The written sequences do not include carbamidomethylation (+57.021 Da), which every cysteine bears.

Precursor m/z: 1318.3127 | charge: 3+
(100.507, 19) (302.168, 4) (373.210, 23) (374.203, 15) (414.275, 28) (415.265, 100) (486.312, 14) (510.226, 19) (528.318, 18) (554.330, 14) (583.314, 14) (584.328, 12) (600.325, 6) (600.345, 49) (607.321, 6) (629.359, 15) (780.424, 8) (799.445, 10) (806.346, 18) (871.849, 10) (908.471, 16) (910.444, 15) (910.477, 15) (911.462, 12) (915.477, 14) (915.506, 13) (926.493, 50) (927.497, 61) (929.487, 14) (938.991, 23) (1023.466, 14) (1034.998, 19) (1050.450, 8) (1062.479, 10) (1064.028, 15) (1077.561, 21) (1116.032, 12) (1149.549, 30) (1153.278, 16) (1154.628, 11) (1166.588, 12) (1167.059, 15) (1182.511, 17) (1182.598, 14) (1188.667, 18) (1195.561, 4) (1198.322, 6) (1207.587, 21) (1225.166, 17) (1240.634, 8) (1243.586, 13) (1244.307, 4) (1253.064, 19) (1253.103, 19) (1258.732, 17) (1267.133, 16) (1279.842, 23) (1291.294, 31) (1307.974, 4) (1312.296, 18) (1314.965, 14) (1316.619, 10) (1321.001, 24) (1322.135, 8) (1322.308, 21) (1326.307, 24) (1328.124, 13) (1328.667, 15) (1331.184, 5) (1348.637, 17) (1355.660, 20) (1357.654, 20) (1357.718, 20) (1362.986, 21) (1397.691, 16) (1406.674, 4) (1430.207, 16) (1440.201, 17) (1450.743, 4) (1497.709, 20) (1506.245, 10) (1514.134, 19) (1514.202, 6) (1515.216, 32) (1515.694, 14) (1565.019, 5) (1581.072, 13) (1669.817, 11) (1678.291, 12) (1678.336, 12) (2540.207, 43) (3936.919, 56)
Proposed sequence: STLLANPTQPIYDENGNFTGPTGNPLYYGDITNPIGK
Estimated confidence: 90%
Elemental formula: C177H266N44O59; Monoisotopic mass: 3951.9167 Da; Bond coverage: 12 of 36; Species: Flavobacterium johnsoniae; Observed mass: 3951.916 Da; Stretches of unproven order: S1-L3, A5-N6, P7-Q9, P10-T19, P21-N24, P25-L26, Y28-I31, P34-K37
Labelled peaks: {"302.168": "b3", "414.275": "y4", "415.265": "b4", "528.318": "y5", "583.314": "b6-NH3", "600.345": "b6", "629.359": "y6", "780.424": "b8-H2O", "908.471": "b9-H2O", "910.477": "y17++", "926.493": "b9", "938.991": "y18++", "1077.561": "y10", "1240.634": "y11", "1312.296": "prec-H2O+++", "1397.691": "b13-NH3", "1450.743": "y13", "1514.202": "y28++"}

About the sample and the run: Organism: Flavobacterium johnsoniae. Sample details: medium: CYE medium. Proteins were digested with trypsin. Instrument of acquisition: timsTOF Pro.